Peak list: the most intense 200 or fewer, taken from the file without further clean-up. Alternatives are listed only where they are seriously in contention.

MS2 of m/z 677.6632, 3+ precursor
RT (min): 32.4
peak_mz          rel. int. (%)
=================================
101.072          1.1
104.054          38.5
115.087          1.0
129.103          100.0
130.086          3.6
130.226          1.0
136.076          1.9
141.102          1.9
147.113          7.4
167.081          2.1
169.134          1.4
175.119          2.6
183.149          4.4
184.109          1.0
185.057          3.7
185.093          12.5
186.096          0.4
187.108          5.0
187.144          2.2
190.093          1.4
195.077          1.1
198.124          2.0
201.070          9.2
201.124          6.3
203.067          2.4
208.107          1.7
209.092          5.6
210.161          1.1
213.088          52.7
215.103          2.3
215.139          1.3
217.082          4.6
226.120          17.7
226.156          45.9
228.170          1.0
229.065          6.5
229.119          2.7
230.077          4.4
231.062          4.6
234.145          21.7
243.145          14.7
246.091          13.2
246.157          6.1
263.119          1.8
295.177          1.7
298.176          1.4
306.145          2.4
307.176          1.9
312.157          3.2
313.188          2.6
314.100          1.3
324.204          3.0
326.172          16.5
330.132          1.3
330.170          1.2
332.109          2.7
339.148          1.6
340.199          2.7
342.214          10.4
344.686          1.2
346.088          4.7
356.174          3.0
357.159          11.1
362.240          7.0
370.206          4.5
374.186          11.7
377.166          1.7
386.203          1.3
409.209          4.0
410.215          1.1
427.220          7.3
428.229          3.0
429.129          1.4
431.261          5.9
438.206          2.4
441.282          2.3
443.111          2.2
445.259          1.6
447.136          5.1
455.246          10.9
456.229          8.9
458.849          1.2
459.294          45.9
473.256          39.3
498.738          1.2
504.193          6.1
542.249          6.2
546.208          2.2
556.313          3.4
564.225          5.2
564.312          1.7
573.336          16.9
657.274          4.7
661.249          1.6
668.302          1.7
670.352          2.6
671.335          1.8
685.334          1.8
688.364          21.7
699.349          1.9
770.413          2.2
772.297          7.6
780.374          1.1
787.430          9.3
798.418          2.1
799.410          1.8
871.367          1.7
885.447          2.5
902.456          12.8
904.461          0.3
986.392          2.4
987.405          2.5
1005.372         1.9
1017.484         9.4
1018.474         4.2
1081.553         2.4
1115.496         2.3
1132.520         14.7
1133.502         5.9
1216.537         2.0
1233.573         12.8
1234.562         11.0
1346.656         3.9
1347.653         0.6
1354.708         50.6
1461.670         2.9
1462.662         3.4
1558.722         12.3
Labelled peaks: y1 +K = 147.113, y2 +S = 234.145, y3 +K = 362.240, y4 +P = 459.294, y5 +N = 573.336, y6 +D = 688.364, y6(2+) = 344.686, y7 +V = 787.430, y8 +D = 902.456, y9 +D = 1017.484, y10 +D = 1132.520, y12 +LT = 1346.656, y13 +D = 1461.670, y14 +P = 1558.722, b2 +MN = 246.091, b3 +K = 374.186, b4 +V = 473.256, b6 +PD = 685.334, b7 +L = 798.418, y1-18 = 129.103, y1-17 = 130.086, y4-18 = 441.282, y5-17 = 556.313, y6-18 = 670.352, y6-17 = 671.335, y7-17 = 770.413, y10-17 = 1115.496, y11-17 = 1216.537, b2-17 = 229.065, b3-18 = 356.174, b3-17 = 357.159, b4-18 = 455.246, b4-17 = 456.229, b6-17 = 668.302, a4 = 445.259, internal-PD-28 = 185.093, internal-DV-28 = 187.108, internal-LT-28 = 187.144, internal-DL-28 = 201.124, internal-DD-28 = 203.067, internal-PD = 213.088, internal-DV = 215.103, internal-LT = 215.139, internal-TD = 217.082, internal-PK = 226.156, internal-KV = 228.170, internal-DL = 229.119, internal-DN = 230.077, internal-DD = 231.062, internal-NK = 243.145, internal-PKS-18 = 295.177, internal-VPD = 312.157, internal-PKS = 313.188, internal-TDD-18 = 314.100, internal-PDL = 326.172, internal-DDV = 330.132, internal-TDD = 332.109, internal-NPK = 340.199, internal-NKV = 342.214, internal-DDD = 346.088, internal-PDLT = 427.220, internal-TDDD = 447.136, internal-PDLTD = 542.249, internal-PDLTDD = 657.274, M immonium = 104.054, internal-PD-28 iso1 = 186.096, y12 iso1 = 1347.653, y13 iso1 = 1462.662
Candidate sequences:
* MNKVPDLTDDDVDNPKSK (firm)
Elemental formula: C84H139N23O33S
Calculated monoisotopic mass: 2029.9626 Da
Share of listed intensity explained: 74%
Bonds covered: 16 of 17
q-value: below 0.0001
Neutral mass: 2029.968 Da
Order not shown by the fragments: M1-N2

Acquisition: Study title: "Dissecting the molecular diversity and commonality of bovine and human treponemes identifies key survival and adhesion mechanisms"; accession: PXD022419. Protein digestion was performed with trypsin. The mass spectrometer was Q Exactive.